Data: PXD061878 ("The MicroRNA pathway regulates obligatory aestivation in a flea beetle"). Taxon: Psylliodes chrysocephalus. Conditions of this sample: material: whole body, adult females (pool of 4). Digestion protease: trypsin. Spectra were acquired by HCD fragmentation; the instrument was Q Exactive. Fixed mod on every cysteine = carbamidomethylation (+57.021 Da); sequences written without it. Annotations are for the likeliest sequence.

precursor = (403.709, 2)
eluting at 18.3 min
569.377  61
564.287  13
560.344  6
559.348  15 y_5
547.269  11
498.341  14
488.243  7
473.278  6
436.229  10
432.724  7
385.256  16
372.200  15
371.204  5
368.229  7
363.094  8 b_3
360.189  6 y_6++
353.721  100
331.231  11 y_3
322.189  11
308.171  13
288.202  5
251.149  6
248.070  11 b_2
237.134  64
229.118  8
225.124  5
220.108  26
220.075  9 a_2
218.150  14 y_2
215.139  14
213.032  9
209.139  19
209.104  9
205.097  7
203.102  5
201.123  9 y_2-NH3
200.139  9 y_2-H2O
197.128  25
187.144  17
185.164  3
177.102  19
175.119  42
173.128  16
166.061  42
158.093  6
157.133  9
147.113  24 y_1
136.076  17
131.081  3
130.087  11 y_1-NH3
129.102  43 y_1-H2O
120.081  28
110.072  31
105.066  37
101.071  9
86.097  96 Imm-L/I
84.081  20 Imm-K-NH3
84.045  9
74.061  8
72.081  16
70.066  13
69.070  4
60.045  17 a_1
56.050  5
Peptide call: SCDILAK
Assignment confidence: near certain, 99%
Other possibilities: nothing close
PTMs: only the fixed ones | Formula: C33H59N9O12S | Calculated monoisotopic mass: 805.4004 Da | Explained intensity: 27% | Backbone bonds with an ion: 6 of 6 | Protein's organism: Psylliodes chrysocephalus | Neutral mass: 805.403 Da
Another precursor seems to contribute: VHAIPLR/2 at m/z 403.26, with y_1 175.12, b_2 237.13, y_2 288.20, b_3 308.17, y_3 385.26, y_4 498.34, y_5 569.38